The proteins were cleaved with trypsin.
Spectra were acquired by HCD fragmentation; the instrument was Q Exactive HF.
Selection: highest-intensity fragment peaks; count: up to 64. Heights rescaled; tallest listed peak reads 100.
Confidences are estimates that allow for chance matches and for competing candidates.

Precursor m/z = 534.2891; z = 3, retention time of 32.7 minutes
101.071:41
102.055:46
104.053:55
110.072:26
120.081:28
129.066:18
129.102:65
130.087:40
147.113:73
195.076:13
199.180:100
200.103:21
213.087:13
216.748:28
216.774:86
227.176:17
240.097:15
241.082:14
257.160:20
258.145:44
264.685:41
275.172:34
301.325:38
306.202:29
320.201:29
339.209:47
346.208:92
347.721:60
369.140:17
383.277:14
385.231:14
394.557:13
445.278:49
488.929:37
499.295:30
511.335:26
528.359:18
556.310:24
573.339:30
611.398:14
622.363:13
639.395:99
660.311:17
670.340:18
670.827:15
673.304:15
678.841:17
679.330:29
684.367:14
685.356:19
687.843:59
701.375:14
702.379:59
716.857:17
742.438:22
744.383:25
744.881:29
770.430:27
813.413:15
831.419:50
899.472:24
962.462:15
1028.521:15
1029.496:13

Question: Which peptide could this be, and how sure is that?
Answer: LIRQQMEEQVAQK
Confidence in the match: high

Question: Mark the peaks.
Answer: 101.071 is imm Q; 102.055 is imm E; 104.053 is imm M; 129.102 is y1-H2O; 130.087 is y1-NH3; 147.113 is y1; 199.180 is a2; 200.103 is int(AQ); 227.176 is b2; 257.160 is y2-H2O; 258.145 is y2-NH3; 275.172 is y2; 320.201 is b5 2+; 346.208 is y3; 383.277 is b3; 445.278 is y4; 511.335 is b4; 556.310 is y5-NH3; 573.339 is y5; 611.398 is a5; 622.363 is b5-NH3; 639.395 is b5; 678.841 is y11-H2O 2+; 679.330 is y11-NH3 2+; 684.367 is y6-H2O; 685.356 is y6-NH3; 687.843 is y11 2+; 702.379 is y6; 742.438 is a6; 744.383 is y12 2+; 744.881 is y12 2+ isotope; 770.430 is b6; 813.413 is y7-H2O; 831.419 is y7; 899.472 is b7; 962.462 is y8; 1028.521 is b8

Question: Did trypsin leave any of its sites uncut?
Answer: Cleavage was missed after R3, for a total of 1.

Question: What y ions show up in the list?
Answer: y1, y2, y3, y4, y5, y6, y7, y8, y11 and y12.